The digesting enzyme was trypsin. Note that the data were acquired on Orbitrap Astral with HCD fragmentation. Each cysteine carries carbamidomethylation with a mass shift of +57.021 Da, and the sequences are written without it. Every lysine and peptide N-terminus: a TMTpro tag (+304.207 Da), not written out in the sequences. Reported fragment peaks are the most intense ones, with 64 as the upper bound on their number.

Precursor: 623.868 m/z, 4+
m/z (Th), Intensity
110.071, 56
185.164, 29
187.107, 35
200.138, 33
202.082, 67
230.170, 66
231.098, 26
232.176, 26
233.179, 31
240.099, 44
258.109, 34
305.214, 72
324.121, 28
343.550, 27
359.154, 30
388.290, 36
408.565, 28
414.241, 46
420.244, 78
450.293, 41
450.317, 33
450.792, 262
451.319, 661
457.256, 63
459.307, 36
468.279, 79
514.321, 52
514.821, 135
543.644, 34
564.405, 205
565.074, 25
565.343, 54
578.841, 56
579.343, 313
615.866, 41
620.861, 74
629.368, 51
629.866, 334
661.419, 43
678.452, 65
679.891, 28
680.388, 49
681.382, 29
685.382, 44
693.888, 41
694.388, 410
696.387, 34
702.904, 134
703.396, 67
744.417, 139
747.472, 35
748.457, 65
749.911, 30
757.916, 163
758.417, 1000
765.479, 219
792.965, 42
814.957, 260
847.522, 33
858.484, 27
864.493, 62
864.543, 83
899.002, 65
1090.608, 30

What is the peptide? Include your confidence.
1. YKQETEQLVSNLK 99%

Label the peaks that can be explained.
- 187.107: VS internal
- 202.082: SN internal
- 231.098: ET internal
- 240.099: QE-H2O internal
- 258.109: QE internal
- 305.214: cleaved tag
- 359.154: QET internal
- 450.792: b2++
- 451.319: y1
- 468.279: b1
- 514.821: b3++
- 564.405: y2
- 579.343: b4++
- 620.861: b5-H2O++
- 629.866: b5++
- 661.419: y3-NH3
- 678.452: y3
- 685.382: b6-H2O++
- 694.388: b6++
- 747.472: y4-H2O
- 748.457: y4-NH3
- 749.911: b7-NH3++
- 758.417: b7++
- 765.479: y4
- 814.957: b8++
- 847.522: y5-NH3
- 864.493: b9++
- 864.543: y5
- 899.002: b10-H2O++

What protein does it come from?
Unconventional myosin-Va (MYO5A, Q9Y4I1), residues 1016 to 1028.